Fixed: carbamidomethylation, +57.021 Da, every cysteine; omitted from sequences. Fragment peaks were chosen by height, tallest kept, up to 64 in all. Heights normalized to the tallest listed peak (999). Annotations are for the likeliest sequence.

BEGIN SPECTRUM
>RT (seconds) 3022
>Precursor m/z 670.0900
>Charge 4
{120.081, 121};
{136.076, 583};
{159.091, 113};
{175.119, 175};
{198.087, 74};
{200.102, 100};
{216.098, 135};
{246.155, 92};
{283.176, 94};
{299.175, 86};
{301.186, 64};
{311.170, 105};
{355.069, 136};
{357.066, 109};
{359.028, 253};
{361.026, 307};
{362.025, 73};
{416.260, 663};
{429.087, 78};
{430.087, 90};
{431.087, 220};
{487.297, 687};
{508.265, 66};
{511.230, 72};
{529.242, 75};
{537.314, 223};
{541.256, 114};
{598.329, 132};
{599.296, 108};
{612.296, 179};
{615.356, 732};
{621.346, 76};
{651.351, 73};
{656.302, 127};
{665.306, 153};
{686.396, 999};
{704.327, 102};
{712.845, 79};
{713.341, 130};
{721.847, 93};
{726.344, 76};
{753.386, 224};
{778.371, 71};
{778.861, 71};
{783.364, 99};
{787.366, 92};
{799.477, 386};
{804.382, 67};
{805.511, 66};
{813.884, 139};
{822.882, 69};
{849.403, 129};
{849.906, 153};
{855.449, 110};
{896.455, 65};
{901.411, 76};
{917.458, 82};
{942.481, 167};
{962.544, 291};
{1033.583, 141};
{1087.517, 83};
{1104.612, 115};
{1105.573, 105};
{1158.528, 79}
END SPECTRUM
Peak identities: [(136.076, "immonium Y"), (175.119, "y1"), (198.087, "b3-H2O"), (200.102, "internal AQ"), (216.098, "b3"), (246.155, "y2"), (311.170, "b4-H2O"), (416.260, "y4"), (487.297, "y5"), (529.242, "b6-H2O"), (598.329, "y6-NH3"), (612.296, "internal PKDEAA"), (615.356, "y6"), (656.302, "b14-H2O 2+"), (665.306, "b14 2+"), (686.396, "y7"), (712.845, "b15-H2O 2+"), (713.341, "b15-NH3 2+"), (721.847, "b15 2+"), (778.371, "b16-H2O 2+"), (778.861, "b16-NH3 2+"), (787.366, "b16 2+"), (799.477, "y8"), (813.884, "b17-H2O 2+"), (822.882, "b17 2+"), (849.403, "b18-H2O 2+"), (849.906, "b18-NH3 2+"), (962.544, "y9"), (1033.583, "y10"), (1087.517, "b11"), (1104.612, "y11"), (1158.528, "b12")]
Best hit: GGTLSMPKDEAANGLMAAYLAQAGLAR
How sure: 0.99
Precursor mass error: -2.0 ppm
Bond coverage: 15 of 26
Protein match: Collectin-11 (COLEC11, Q9BWP8)
Position in protein: 174-200
Neutral mass: 2676.331 Da
Order taken from the database: G1-T3, L4-A11, N13-G14, G24-L25

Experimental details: Origin (species): Homo sapiens. Proteins were digested with trypsin. MS/MS fragmentation: HCD.